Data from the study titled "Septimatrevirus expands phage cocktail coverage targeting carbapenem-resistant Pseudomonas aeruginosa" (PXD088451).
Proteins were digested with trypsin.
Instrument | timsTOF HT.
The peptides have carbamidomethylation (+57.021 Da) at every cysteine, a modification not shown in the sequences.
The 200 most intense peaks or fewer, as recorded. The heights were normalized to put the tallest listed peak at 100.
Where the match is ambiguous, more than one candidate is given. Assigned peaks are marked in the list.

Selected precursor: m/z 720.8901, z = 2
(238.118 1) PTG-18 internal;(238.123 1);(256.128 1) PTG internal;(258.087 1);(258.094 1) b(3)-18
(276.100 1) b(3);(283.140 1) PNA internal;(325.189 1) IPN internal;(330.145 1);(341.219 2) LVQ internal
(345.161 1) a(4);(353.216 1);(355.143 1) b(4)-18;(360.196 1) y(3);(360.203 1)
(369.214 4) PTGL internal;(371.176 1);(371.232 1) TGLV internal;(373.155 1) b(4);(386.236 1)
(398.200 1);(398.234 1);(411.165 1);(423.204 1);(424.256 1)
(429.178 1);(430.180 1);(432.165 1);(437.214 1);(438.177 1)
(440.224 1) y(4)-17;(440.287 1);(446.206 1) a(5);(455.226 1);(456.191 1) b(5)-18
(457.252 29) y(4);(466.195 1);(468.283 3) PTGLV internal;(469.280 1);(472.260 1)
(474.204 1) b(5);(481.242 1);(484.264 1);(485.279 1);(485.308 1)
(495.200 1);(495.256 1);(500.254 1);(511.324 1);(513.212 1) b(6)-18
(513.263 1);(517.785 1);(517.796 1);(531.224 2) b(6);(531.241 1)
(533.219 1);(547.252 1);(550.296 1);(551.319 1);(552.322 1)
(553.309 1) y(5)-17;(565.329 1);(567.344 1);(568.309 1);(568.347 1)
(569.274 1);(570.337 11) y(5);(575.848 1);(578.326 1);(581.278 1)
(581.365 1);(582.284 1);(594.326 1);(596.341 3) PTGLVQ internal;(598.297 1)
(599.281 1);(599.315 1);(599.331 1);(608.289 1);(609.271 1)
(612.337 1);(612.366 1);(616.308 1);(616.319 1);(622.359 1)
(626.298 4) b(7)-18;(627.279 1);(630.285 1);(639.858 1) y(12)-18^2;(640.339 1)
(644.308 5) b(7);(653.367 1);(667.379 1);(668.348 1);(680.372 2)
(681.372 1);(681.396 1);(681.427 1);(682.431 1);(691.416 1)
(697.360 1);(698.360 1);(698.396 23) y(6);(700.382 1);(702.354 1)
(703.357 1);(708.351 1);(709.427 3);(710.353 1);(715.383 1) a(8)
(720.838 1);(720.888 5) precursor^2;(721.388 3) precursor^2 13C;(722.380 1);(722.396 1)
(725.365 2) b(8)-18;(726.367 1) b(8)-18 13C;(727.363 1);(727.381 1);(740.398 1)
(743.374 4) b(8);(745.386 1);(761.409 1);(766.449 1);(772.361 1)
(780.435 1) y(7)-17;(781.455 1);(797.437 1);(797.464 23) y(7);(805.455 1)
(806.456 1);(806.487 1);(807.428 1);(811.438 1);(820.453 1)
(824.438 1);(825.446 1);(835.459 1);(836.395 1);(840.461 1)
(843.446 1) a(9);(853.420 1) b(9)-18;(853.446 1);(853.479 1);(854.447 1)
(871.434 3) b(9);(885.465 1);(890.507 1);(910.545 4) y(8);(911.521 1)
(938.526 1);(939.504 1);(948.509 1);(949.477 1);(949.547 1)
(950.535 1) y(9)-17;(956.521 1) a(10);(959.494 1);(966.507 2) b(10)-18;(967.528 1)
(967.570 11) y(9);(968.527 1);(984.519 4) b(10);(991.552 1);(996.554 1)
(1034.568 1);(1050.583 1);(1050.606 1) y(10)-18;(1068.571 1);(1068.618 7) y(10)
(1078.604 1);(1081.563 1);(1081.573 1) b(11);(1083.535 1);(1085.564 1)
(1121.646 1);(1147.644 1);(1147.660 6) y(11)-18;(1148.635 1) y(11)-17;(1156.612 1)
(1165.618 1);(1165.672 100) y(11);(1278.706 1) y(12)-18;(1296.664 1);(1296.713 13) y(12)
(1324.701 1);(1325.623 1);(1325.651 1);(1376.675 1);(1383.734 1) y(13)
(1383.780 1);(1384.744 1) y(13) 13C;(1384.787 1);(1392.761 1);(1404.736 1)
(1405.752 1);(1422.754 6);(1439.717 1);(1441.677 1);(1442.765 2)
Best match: GSMPTGLVQIPNAR (prob. 99%)
PTMs: none
Molecular formula: C61H105N19O19S
Matched intensity: 84%
Cleavages seen: 11 of 13
Neutral mass: 1439.766 Da
Specificity: one end was not made by the enzyme
Residues the ladder does not order: N12-R14